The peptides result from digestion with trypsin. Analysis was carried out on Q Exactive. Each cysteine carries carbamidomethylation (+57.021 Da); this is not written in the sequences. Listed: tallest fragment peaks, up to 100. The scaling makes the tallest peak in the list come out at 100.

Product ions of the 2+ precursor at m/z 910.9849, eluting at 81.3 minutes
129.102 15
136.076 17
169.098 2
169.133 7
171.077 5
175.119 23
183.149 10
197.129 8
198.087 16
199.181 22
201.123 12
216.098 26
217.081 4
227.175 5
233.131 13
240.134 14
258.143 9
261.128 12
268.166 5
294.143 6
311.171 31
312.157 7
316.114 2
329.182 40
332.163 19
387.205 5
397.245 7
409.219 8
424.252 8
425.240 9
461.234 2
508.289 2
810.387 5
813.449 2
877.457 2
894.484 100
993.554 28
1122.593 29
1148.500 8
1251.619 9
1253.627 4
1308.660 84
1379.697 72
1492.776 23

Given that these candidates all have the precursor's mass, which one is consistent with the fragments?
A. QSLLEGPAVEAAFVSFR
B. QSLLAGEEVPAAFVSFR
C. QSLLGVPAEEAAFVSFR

B.

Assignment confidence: 99%
Peak assignments: int. PA = 169.10 | int. VP-CO = 169.13 | y1 = 175.12 | int. VP = 197.13 | b2-H2O = 198.09 | int. LL-CO = 199.18 | int. SL = 201.12 | b2 = 216.10 | int. LL = 227.18 | int. PAA = 240.13 | int. VPA = 268.17 | b3-H2O = 311.17 | b3-NH3 = 312.16 | int. GEE = 316.11 | b3 = 329.18 | int. PAAF = 387.21 | y3 = 409.22 | b4-H2O = 424.25 | b4-NH3 = 425.24 | y4 = 508.29 | y8-NH3 = 877.46 | y8 = 894.48 | y9 = 993.55 | y10 = 1122.59 | y12 = 1308.66 | y13 = 1379.70 | y14 = 1492.78